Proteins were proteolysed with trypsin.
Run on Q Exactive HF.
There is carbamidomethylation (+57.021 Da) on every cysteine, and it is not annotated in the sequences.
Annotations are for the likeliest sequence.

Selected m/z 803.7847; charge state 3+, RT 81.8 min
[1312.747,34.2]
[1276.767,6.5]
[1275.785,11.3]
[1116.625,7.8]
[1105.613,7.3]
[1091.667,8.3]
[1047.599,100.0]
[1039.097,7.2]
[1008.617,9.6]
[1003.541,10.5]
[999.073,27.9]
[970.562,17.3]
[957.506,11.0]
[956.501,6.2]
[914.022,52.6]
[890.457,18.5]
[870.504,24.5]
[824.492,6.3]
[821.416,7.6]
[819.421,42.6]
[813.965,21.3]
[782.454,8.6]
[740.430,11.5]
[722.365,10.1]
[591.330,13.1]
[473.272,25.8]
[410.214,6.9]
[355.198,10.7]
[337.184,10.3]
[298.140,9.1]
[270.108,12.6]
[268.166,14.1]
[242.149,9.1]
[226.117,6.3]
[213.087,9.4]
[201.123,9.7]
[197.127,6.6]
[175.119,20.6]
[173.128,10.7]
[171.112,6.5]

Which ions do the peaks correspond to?
171.112 = int GL | 173.128 = a_2 | 175.119 = y_1 | 197.127 = int PV | 201.123 = b_2 | 213.087 = int DP | 268.166 = int PGL | 270.108 = int DPG | 298.140 = b_3-H2O | 355.198 = int PGLS | 410.214 = y_7(2+) | 591.330 = y_5 | 722.365 = y_6 | 813.965 = y_15(2+) | 819.421 = y_7 | 870.504 = y_16(2+) | 890.457 = y_8 | 914.022 = y_17(2+) | 970.562 = y_18(2+) | 999.073 = y_19(2+) | 1003.541 = y_9 | 1047.599 = y_20(2+) | 1116.625 = y_10 | 1312.747 = y_12

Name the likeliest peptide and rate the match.
ISDPGLSISARPVLLAPMATMLR
How sure: confident

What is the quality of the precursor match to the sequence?
The m/z calculates to 803.7834, so the error is +1.6 ppm.

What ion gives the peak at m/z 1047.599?
m/z 1047.599 corresponds to y_20(2+), i.e. the last 20 residues (PGLSISARPVLLAPMATMLR), charge 2+.

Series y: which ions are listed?
y1, y5, y6, y7, y8, y9, y10, y12, y15, y16, y17, y18, y19 and y20.